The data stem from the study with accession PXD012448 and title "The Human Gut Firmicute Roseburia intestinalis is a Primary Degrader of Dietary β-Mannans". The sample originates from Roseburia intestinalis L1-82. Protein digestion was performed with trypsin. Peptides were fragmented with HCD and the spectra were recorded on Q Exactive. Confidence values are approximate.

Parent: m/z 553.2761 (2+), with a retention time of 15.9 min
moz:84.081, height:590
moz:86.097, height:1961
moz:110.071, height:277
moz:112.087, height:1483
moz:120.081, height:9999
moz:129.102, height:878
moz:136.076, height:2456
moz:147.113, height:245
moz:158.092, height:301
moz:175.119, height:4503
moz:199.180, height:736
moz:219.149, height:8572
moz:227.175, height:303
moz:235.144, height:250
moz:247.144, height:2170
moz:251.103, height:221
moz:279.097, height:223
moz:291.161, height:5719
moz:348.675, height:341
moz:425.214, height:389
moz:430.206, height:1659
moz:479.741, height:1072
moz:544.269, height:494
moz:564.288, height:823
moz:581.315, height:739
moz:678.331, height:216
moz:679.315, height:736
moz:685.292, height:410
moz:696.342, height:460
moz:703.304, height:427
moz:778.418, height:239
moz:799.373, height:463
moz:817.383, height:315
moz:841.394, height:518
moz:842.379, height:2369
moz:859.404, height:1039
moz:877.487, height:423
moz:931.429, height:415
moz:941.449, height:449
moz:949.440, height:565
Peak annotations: 112.087 immonium R-NH3 | 120.081 immonium F | 136.076 immonium Y | 158.092 y1-NH3 | 175.119 y1 | 219.149 a2 | 247.144 b2 | 251.103 internal SY | 279.097 internal YD | 291.161 y4++ | 348.675 y5++ | 430.206 y6++ | 479.741 y7++ | 544.269 p-H2O++ | 564.288 y4-NH3 | 581.315 y4 | 678.331 y5-H2O | 679.315 y5-NH3 | 696.342 y5 | 841.394 y6-H2O | 842.379 y6-NH3 | 859.404 y6 | 931.429 b7 | 941.449 y7-NH3
Sequence: FVYDSYRR 0.99
Modified residues: none | Chemical formula: C51H72N14O14 | Calculated monoisotopic mass: 1104.5352 Da | Bond coverage: 5 of 7 | Observed mass: 1104.538 Da | Stretches of unproven order: S5-R7